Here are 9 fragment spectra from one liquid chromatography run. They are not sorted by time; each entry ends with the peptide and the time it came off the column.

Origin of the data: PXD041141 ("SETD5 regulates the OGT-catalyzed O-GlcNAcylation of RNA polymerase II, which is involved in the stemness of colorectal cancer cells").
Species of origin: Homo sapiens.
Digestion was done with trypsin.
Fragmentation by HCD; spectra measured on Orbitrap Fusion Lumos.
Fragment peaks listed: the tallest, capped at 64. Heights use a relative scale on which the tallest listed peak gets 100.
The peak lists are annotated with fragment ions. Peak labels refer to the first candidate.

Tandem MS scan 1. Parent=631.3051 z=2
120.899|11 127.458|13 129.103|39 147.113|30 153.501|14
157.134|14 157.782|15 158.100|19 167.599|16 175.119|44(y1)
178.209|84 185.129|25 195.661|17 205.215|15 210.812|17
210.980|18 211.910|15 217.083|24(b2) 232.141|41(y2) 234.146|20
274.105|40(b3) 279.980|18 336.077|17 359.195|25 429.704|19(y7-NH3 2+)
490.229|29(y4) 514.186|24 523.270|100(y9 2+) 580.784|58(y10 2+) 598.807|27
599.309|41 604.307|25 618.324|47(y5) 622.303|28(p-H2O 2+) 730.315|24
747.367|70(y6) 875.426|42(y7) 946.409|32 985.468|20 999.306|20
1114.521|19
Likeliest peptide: TDGLQEKEEGR
Certainty: confident
RT: 10.0 min

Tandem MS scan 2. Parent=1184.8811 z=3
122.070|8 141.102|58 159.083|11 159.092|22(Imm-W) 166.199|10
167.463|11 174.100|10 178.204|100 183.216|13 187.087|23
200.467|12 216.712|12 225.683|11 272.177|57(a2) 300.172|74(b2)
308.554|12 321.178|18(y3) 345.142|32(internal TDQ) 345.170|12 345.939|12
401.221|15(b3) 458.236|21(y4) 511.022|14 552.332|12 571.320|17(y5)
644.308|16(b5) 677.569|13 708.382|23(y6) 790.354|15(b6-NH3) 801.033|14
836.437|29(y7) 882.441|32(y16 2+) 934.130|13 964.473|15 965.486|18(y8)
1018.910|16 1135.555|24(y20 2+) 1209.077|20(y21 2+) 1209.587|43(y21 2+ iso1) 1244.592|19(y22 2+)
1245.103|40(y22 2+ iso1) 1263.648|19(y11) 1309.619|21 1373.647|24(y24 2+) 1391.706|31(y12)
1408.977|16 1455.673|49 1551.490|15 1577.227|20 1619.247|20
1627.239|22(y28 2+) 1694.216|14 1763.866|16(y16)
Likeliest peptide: LWTDQYEEAFTNQYSADVQNALEQHLHSSK
Certainty: confident
RT: 46.0 min

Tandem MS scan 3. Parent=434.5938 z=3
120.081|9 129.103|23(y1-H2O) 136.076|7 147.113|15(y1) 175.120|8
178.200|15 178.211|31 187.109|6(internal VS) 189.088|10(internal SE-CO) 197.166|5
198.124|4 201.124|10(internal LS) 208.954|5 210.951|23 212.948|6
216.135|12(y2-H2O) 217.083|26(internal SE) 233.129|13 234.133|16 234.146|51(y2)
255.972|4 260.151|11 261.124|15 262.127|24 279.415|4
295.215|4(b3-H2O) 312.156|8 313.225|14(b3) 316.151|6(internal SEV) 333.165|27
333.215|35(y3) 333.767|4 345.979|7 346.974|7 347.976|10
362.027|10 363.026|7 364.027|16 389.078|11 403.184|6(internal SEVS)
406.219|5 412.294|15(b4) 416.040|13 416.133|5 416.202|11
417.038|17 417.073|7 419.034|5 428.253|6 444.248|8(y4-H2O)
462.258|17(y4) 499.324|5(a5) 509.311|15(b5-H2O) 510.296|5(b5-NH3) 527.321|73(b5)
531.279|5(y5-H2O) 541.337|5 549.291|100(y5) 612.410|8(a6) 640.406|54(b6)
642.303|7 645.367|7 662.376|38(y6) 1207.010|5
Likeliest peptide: KALVDILSEVSK
Certainty: confident
RT: 34.7 min

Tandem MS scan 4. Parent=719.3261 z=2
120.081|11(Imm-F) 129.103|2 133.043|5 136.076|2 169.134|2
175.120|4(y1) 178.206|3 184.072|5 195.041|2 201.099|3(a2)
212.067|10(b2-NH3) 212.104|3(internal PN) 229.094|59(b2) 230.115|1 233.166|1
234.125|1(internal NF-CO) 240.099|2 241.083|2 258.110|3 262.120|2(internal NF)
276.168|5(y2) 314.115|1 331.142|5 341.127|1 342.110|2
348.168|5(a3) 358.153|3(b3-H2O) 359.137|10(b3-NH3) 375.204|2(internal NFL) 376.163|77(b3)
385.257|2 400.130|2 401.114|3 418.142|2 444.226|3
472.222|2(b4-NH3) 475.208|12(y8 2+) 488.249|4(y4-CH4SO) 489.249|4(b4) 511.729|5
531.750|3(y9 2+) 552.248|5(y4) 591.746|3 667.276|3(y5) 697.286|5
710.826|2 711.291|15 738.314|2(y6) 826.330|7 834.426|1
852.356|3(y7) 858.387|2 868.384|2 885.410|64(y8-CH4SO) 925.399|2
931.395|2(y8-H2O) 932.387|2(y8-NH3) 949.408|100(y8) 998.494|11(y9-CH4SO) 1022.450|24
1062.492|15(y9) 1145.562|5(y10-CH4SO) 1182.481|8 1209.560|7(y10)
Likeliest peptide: NNFLPNADM[+15.9949]ETR
Certainty: confident
RT: 22.5 min

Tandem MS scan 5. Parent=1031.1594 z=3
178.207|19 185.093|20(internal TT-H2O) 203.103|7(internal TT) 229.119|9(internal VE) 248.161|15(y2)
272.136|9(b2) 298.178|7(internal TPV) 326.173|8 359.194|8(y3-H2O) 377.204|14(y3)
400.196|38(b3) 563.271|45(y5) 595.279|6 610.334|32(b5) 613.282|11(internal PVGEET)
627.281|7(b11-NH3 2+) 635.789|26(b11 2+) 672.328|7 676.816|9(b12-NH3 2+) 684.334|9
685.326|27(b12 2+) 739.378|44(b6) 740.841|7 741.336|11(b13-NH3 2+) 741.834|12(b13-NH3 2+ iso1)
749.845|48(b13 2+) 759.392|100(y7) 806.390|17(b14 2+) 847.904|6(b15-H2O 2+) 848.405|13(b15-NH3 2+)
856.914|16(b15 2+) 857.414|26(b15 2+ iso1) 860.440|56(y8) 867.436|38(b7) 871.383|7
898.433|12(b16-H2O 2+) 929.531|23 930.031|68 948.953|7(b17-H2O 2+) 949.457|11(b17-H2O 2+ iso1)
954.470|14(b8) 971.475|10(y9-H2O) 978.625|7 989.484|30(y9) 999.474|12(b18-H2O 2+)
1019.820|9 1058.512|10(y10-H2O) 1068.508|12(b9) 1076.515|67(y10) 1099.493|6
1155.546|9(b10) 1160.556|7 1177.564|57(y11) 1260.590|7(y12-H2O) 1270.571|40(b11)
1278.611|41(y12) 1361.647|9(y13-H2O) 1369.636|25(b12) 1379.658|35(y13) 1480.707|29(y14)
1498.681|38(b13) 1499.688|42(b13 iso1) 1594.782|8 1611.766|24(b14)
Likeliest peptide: RDQPLEQSNSDVEITTTTSETPVGEETK
Certainty: confident
RT: 25.2 min

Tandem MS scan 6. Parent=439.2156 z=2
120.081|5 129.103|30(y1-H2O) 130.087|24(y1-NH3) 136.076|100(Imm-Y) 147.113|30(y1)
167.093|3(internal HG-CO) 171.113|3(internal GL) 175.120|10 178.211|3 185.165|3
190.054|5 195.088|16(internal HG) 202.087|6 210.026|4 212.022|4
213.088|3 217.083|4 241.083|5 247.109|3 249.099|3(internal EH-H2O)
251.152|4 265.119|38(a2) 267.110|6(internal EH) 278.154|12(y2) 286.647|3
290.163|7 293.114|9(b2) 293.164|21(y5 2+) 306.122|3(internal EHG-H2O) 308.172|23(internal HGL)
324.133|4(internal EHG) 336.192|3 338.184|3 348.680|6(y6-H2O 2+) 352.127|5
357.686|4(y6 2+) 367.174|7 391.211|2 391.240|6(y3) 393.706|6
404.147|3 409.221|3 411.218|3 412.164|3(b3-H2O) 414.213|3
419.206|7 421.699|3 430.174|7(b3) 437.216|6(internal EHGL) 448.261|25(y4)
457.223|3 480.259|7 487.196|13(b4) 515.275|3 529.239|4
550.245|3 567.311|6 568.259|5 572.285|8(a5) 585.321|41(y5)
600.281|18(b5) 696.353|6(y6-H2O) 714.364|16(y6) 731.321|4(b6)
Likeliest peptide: YEHGLMK
Certainty: confident
RT: 11.2 min

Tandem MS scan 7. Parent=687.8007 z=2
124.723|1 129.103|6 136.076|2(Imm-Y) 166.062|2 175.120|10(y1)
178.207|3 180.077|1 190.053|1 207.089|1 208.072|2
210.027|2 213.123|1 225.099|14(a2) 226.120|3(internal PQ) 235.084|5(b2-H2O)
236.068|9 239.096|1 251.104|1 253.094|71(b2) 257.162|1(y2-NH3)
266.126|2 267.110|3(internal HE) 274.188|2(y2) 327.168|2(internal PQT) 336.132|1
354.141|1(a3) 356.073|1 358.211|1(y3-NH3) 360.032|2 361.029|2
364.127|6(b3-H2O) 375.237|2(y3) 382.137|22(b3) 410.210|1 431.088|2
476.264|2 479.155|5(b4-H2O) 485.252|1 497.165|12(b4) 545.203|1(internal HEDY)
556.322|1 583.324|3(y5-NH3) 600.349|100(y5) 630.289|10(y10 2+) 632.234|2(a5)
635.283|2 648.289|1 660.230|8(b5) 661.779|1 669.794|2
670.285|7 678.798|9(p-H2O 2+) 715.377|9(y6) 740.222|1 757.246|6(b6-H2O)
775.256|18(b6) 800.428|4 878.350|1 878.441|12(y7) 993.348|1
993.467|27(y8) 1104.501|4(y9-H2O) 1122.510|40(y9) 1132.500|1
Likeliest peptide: DHEDYDPQTVR
Certainty: confident
RT: 12.1 min

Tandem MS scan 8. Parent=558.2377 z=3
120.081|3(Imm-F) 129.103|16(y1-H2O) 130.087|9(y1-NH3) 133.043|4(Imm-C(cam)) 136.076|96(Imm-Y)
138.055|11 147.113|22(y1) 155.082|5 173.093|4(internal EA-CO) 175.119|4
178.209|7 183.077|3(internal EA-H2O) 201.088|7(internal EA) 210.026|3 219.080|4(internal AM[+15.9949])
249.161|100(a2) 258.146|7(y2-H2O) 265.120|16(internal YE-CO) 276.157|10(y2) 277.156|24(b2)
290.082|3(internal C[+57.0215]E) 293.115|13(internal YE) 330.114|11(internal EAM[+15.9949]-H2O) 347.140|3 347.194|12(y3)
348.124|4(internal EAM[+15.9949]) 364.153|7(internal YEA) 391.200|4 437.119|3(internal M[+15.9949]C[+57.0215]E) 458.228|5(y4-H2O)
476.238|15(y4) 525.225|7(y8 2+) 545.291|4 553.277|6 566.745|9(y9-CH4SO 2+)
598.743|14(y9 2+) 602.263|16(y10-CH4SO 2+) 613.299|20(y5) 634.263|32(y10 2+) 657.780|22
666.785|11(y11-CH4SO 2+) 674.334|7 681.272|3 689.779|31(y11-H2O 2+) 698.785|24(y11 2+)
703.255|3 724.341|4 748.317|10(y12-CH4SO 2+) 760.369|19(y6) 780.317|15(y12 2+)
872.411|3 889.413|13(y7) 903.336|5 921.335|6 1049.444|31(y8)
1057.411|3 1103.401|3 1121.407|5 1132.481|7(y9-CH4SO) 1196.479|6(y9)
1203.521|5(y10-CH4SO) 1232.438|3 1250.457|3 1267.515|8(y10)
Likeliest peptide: LYEAM[+15.9949]C[+57.0215]EFHEAEK
Certainty: confident
RT: 18.0 min

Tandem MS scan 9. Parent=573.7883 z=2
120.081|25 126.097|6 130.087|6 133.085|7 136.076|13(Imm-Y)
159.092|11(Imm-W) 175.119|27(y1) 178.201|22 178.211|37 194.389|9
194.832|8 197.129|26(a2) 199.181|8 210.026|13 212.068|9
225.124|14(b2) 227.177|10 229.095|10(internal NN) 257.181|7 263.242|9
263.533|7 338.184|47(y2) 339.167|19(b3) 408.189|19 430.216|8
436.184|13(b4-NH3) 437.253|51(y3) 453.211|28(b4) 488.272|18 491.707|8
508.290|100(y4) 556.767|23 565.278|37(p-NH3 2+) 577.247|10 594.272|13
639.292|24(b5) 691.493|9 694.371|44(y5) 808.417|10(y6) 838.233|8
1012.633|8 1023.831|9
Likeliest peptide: [-17.0265]-QLNNWAVYR
Certainty: confident
RT: 39.2 min